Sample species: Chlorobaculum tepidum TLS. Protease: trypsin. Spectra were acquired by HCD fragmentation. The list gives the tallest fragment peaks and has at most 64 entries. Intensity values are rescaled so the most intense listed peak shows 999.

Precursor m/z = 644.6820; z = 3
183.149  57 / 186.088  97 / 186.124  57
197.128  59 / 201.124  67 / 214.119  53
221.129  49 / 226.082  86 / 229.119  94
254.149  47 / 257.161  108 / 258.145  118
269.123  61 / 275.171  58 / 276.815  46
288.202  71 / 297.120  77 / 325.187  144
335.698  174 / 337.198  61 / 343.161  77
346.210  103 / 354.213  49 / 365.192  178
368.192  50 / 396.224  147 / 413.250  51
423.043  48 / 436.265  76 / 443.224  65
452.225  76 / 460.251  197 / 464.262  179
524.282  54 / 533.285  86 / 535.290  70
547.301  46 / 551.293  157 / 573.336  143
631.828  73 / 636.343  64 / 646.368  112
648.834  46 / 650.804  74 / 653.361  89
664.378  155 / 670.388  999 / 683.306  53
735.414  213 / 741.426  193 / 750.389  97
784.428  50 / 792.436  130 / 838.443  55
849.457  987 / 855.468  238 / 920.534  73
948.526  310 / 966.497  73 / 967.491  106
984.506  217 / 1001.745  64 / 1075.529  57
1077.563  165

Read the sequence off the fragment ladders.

Neutral precursor mass: 1931.024 Da, from m/z 644.6820 at charge 3+.

The y ions, taken from the C-terminus, build up from water plus a proton (19.018):
y2 275.171: +256.153 = tentatively K + Q, order unknown
y3 346.210: +71.039 = A
y4 460.251: +114.041 = N
y5 573.336: +113.085 = L/I
y6 670.388: +97.052 = P
y7 741.426: +71.038 = A
y8 855.468: +114.042 = N
y9 984.506: +129.038 = E
From the final y ion to the full peptide (MH+): 947.53 = a stretch that the mass alone does not identify

Starting from a proton (1.007), the b series reads from the N-terminus:
b? 365.192: +364.185 = a stretch that the mass alone does not identify
b? 464.262: +99.070 = V
b? 551.293: +87.031 = S
b? 664.378: +113.085 = L/I
b? 735.414: +71.036 = A
b? 792.436: +57.022 = G
b? 849.457: +57.021 = G
b? 948.526: +99.069 = V
b? 1077.563: +129.037 = E

These singly charged ions give only part of the sequence: <gap 364.185>VSLAGGVENAPLNA<gap 256.153>. L = Leu or Ile.

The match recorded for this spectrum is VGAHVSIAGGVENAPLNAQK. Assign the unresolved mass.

The gap of 364.185 is VGAH, calculated 364.186.
The gap of 256.153 is QK, calculated 256.154.
Total: 1931.022 Da calculated, 1931.024 Da from the precursor.

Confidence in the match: 0.99
What each peak is:
670.388	y(6)+
849.457	b(10)+
948.526	b(11)+
855.468	y(8)+
984.506	y(9)+
735.414	b(8)+
460.251	y(4)+
741.426	y(7)+
464.262	b(5)+
365.192	b(4)+
335.698	y(6)++
1077.563	b(12)+
551.293	b(6)+
664.378	b(7)+
396.224	int. NAPL
325.187	int. PLN
573.336	y(5)+
792.436	b(9)+
258.145	y(2)-NH3+
646.368	b(7)-H2O+
257.161	y(2)-H2O+
967.491	y(9)-NH3+
346.210	y(3)+
186.088	int. NA
229.119	int. VE
653.361	y(6)-NH3+
533.285	b(6)-H2O+
343.161	int. VEN
436.265	a(5)+
920.534	a(11)+
966.497	y(9)-H2O+
631.828	b(14)++
201.124	int. SI
443.224	y(4)-NH3+
337.198	a(4)+
275.171	y(2)+
838.443	y(8)-NH3+
524.282	int. PLNAQ
214.119	int. GGV
784.428	y(16)++